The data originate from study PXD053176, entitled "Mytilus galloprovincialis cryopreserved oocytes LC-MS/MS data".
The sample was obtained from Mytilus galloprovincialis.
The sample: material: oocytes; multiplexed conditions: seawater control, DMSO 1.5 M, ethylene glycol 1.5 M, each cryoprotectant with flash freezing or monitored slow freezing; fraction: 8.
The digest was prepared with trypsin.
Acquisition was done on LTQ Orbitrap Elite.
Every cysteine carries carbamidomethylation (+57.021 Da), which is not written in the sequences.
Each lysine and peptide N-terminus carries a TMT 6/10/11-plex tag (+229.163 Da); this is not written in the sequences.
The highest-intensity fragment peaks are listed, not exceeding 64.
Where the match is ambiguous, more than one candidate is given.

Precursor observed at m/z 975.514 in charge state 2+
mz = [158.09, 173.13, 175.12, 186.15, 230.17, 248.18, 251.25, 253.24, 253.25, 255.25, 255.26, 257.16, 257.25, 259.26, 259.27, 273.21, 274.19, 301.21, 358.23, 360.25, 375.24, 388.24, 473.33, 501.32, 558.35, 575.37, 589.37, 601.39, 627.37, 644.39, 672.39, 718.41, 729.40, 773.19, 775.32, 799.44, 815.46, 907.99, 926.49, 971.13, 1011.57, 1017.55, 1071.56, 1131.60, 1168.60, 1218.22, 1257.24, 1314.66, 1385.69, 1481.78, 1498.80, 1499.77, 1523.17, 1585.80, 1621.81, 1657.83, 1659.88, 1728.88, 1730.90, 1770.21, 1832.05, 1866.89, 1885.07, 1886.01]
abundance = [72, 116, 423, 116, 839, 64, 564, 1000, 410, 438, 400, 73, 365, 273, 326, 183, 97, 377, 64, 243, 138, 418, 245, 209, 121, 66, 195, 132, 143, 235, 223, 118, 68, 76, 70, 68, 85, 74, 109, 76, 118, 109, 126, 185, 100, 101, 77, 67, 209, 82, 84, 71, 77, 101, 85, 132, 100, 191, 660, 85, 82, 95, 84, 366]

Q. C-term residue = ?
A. Arginine (R)

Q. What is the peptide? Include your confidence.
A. ASIGNM[+15.9949]NGIEEITTVR - 99%

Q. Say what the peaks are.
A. y1-17 = 158.09, y1 = 175.12, intact tag = 230.17, y2-17 = 257.16, a1 = 273.21, y2 = 274.19, b1 = 301.21, a2 = 360.25, y3 = 375.24, b2 = 388.24, a3 = 473.33, b3 = 501.32, b4 = 558.35, y5 = 589.37, a5 = 644.39, b5 = 672.39, y6 = 718.41, b8-64 = 926.49, y9 = 1017.55, y10 = 1131.60, y13-64 = 1385.69, y14-64 = 1498.80

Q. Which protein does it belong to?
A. VWFD domain-containing protein (MGAL_10B092382A, A0A8B6HNF8), residues 1478 to 1493.

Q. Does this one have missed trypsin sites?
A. There are none.

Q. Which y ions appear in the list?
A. y1, y2, y3, y5, y6, y9 and y10.